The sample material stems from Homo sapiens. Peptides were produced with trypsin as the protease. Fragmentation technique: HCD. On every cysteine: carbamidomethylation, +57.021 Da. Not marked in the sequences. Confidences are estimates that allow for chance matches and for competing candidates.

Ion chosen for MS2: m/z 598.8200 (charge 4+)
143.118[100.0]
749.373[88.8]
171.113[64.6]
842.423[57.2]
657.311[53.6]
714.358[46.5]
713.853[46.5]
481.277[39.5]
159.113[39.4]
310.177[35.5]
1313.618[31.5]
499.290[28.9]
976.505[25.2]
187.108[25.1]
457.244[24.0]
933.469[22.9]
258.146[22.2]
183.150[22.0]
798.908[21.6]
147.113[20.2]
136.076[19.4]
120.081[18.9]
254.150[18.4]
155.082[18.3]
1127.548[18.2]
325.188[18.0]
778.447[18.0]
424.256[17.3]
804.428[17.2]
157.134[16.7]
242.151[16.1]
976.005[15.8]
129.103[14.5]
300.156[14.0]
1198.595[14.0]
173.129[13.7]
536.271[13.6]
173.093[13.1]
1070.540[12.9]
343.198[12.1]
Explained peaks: {"147.113": "y1", "310.177": "y2", "457.244": "y3", "804.428": "y6", "933.469": "y7", "1070.540": "y8", "1127.548": "y9", "1198.595": "y10", "1313.618": "y11", "657.311": "y11^2", "713.853": "y12^2", "749.373": "y13^2", "798.908": "y14^2", "842.423": "y15^2", "976.005": "y18^2", "171.113": "b2", "242.151": "b3", "343.198": "b4", "499.290": "b6", "129.103": "y1-18", "325.188": "b4-18", "424.256": "b5-18", "481.277": "b6-18", "778.447": "b9-18", "143.118": "a2", "155.082": "int(GP)", "159.113": "int(SV-28)", "173.093": "int(AT)", "187.108": "int(SV)", "254.150": "int(VGP)", "258.146": "int(TVG)", "300.156": "int(AID)", "120.081": "imm. F", "136.076": "imm. Y", "714.358": "y12^2+i", "976.505": "y18^2+i"}
Sequence: AVATVGPISVAIDAGHESFLFYK (99%)
Modifications: none
Species: Homo sapiens
Neutral mass: 2391.251 Da
Residues the ladder does not order: A1-V2, P7-I8, S18-L20